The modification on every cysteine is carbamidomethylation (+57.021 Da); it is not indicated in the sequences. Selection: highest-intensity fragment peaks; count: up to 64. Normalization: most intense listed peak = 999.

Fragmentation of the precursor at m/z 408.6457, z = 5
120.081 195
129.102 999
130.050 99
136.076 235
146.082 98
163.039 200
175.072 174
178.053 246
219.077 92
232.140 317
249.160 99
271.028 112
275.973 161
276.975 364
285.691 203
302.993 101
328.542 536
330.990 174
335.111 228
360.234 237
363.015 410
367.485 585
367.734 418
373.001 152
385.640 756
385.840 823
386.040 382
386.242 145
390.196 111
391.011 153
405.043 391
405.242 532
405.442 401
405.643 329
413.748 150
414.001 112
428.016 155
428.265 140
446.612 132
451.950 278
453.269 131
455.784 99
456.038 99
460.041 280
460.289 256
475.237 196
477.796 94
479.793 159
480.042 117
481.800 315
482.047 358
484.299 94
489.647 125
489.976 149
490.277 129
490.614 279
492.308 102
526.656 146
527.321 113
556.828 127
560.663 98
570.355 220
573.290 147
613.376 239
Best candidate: DSKIELKLEKREPLKGR
Est. probability: 99%
Not ruled out: nothing close
Mods: none
Theoretical neutral mass: 2038.1899 Da
Mass error: +1.1 ppm
Cleavages seen: 11 of 16
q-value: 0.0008
From protein: Lamina-associated polypeptide 2, isoforms beta/gamma (TMPO, P42167)
Species: Homo sapiens
Peak annotations: 232.14 (y2), 360.23 (y3), 285.69 (y5++), 428.27 (y7++), 492.31 (y8++), 328.54 (y8+++), 556.83 (y9++), 613.38 (y10++), 451.95 (y11+++), 489.65 (y12+++), 570.36 (y14+++), 385.64 (y16^5), 573.29 (b5), 490.61 (b12+++), 560.66 (b14+++), 175.07 (a2), 405.04 (p-H2O^5), 405.24 (p-NH3^5), 385.84 (y16^5 isotope), 386.04 (y16^5 2nd isotope), 386.24 (y16^5 3rd isotope), 405.44 (p-NH3^5 isotope), 405.64 (p-NH3^5 2nd isotope)

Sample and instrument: Organism: Homo sapiens. The sample: genotype: CPE knockout. No protease step here; the peptides were measured undigested. Instrument of acquisition: Orbitrap Exploris 480.